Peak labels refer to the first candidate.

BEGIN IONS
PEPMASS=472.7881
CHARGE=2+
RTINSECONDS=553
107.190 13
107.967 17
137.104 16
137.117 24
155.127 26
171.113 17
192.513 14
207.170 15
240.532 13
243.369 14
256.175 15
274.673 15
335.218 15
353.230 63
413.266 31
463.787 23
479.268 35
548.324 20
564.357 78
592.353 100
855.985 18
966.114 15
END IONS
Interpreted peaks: -
Best candidate: no reliable match

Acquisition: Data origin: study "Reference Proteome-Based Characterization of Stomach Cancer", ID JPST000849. Organism of origin: Homo sapiens. Conditions of this sample: strain: MKN-45; material: cells; health: stomach cancer; fraction: fraction 7. The protease used was trypsin. Precursors were fragmented using HCD; instrument: Q Exactive.